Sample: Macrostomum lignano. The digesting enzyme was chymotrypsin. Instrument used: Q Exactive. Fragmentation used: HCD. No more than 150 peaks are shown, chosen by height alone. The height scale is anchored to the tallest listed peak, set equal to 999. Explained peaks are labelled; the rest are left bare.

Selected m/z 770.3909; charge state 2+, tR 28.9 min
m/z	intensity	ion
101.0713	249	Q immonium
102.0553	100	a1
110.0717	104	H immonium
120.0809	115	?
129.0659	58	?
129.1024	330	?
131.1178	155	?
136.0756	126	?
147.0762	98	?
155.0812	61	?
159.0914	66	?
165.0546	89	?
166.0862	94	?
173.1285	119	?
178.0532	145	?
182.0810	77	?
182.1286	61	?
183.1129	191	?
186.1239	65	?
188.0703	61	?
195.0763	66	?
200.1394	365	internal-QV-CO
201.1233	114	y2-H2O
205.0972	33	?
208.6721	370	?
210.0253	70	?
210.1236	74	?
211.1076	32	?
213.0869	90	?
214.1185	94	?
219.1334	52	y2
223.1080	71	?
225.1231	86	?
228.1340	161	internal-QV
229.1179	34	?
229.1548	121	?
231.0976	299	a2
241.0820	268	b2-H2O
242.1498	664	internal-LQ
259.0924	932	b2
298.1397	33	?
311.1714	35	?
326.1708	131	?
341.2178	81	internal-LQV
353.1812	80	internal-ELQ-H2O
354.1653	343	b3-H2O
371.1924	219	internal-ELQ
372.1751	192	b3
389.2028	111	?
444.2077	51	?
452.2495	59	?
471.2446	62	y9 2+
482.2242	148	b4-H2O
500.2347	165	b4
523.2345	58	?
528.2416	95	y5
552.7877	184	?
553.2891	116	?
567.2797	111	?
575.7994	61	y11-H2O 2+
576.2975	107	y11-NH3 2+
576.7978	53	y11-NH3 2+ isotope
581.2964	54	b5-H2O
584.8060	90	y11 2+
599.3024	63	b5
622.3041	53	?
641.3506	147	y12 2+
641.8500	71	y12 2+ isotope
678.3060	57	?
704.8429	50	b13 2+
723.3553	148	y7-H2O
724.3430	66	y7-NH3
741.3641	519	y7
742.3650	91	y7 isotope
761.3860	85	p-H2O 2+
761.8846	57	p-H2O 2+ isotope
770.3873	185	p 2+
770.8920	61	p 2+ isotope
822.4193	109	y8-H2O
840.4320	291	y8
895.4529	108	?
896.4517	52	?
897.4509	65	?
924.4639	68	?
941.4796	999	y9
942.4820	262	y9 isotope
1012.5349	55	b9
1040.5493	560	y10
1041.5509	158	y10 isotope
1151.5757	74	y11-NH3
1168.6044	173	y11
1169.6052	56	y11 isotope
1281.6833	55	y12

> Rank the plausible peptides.
1. EELQVTVGRHGDSL (prob. 0.99)

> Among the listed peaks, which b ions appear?
b2, b3, b4, b5, b9 and b13.

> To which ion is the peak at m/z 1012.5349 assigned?
Identity of m/z 1012.5349: b9 - the first 9 residues (EELQVTVGR), charge 1+.

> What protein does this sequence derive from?
Keratin, type II cytoskeletal 2 epidermal (KRT2, P35908, Homo sapiens), residues 376 to 389.